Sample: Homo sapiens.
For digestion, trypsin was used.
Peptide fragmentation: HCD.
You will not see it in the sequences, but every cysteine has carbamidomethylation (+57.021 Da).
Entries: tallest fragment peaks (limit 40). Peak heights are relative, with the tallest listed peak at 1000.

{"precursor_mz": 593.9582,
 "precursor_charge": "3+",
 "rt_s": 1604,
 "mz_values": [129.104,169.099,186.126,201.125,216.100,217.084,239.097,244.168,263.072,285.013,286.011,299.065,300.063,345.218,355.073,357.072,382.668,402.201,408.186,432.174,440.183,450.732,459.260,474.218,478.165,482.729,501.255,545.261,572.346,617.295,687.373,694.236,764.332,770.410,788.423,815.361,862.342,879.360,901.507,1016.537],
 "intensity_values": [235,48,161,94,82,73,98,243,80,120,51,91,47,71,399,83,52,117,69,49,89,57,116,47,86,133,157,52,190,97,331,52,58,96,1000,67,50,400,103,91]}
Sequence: GKSESQM[Oxidation]DITDINTPK
Match confidence: 99%
Calculated mass: 1778.8356 Da; Error: +9.6 ppm; Share of listed intensity explained: 71%; Backbone bonds with an ion: 11 of 15; Neutral mass: 1778.853 Da; Order not fixed by the main ion series: G1-K2, S3-E4, S5-Q6, P15-K16
Fragment annotation: 129.104 y1-H2O; 169.099 b2-NH3; 186.126 b2; 216.100 internal-SQ; 217.084 internal-SE; 244.168 y2; 263.072 internal-M[Oxidation]D; 345.218 y3; 382.668 b7²⁺; 402.201 b4; 432.174 internal-SESQ; 440.183 b8²⁺; 459.260 y4; 478.165 internal-SQM[Oxidation]D; 572.346 y5; 617.295 b6; 687.373 y6; 764.332 b7; 770.410 y7-H2O; 788.423 y7; 815.361 b8-CH4SO; 879.360 b8; 901.507 y8; 1016.537 y9